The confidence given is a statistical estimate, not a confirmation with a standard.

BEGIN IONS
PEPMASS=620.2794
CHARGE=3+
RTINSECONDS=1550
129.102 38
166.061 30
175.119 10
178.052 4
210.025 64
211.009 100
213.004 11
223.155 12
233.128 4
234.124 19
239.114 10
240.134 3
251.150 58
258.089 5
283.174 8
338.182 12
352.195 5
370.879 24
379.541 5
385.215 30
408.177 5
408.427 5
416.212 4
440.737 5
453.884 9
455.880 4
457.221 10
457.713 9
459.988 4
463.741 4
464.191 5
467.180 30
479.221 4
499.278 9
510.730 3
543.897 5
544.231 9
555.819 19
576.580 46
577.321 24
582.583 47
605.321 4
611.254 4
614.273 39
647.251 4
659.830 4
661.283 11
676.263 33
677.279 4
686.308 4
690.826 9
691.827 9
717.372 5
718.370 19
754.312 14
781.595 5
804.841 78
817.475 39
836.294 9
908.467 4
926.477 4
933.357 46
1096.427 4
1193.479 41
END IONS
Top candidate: IHTGEKPYPC[Carbamidomethyl]PDC[Carbamidomethyl]ER (confident, 99%)
Mods: carbamidomethylation on C10 and carbamidomethylation on C13
Calculated monoisotopic mass: 1857.8138 Da
Precursor mass error: +1.4 ppm
Share of listed intensity explained: 41%
Backbone bonds with an ion: 11 of 14
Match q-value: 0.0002
Source protein: Zinc finger protein 689 (ZNF689, Q96CS4)
Location: 310-324
Organism: Homo sapiens
Fragment matches:
y1	175.119
a2	223.155
b2	251.150
b3	352.195
internal-TGEK	416.212
b8(2+)	463.741
y3	464.191
y7(2+)	467.180
y14(3+)	582.583
parent-H2O(3+)	614.273
y10(2+)	661.283
y5	676.263
y12(2+)	754.312
y13(2+)	804.841
y6	836.294
b8-H2O	908.467
b8	926.477
y7	933.357
y8	1096.427
y9	1193.479

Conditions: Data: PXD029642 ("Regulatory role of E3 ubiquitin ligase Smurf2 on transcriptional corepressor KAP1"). The analysed material came from Homo sapiens. Sample details: strain: HEK293T; material: cells; genotype: FLAG-KAP1 overexpression. Proteolysis: trypsin. Peptides were fragmented with HCD and the spectra were recorded on Q Exactive.